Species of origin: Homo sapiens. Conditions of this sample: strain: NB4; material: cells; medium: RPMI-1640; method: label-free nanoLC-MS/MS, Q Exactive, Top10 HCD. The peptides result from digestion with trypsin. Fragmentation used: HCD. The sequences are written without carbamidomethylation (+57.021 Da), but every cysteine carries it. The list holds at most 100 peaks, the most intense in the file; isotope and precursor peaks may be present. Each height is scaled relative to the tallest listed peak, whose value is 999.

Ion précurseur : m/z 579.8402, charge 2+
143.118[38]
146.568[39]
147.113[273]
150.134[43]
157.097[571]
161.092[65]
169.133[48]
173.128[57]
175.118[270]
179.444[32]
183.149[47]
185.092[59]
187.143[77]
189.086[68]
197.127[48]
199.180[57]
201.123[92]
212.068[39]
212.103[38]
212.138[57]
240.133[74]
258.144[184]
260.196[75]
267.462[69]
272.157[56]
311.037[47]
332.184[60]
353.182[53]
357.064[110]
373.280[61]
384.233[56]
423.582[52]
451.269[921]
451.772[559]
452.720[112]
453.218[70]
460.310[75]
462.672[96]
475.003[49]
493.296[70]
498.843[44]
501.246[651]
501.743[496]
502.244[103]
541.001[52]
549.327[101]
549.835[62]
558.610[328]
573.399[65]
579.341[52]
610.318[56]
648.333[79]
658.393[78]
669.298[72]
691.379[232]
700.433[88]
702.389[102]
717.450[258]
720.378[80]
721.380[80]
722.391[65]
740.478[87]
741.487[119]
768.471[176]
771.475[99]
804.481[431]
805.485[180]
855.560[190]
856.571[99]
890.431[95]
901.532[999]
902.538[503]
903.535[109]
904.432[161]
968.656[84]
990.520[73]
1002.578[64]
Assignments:
147.113  y1
260.196  y2
373.280  y3
460.310  y4
573.399  y5
717.450  y7
804.481  y8
901.532  y9
451.269  y9^2+
1002.578  y10
157.097  b1
258.144  b2
240.133  b2-H2O
173.128  int(SI-CO)
185.092  int(PS)
201.123  int(SI)
451.772  y9^2+ 13C
805.485  y8 13C
902.538  y9 13C
903.535  y9 13C2
Putative peptide: [Carbamyl]-LTPSGSISLIK
Estimated probability: 0.99
Molecular formula: C51H91N13O17
Theoretical neutral mass: 1157.6656 Da
Explained intensity: 49%
Protein match: Inositol hexakisphosphate and diphosphoinositol-pentakisphosphate kinase 2 (PPIP5K2, O43314)
Location: 641-651